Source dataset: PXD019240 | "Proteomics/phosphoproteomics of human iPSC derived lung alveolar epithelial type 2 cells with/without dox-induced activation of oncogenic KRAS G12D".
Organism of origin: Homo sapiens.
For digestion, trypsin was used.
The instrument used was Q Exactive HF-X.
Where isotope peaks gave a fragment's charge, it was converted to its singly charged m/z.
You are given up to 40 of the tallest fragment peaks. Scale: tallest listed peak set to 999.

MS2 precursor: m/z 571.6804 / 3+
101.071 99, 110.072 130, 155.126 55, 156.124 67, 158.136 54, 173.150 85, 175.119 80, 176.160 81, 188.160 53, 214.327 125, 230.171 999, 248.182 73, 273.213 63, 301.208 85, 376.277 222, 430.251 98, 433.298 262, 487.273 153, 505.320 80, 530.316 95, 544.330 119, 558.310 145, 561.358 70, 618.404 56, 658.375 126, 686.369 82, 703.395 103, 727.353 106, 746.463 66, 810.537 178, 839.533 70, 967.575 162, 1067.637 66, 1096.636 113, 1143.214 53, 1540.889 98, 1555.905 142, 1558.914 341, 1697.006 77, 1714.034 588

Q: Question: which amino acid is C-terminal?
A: K = lysine.

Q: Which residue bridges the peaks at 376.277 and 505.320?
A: Taking the difference yields 129.043, in agreement with glutamate (E), residue mass 129.043.

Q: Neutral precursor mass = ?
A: Taking the proton mass 1.00728 off the m/z and then multiplying by 3 gives 1712.019 Da.

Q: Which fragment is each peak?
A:
y1	376.277
y2	505.320
y3	618.404
y4	746.463
b4	967.575
a3	810.537
immonium Q	101.071
immonium H	110.072
intact tag	230.171

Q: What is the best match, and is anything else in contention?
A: [TMT6plex]-K[TMT6plex]NHEQLEK[TMT6plex] - 99%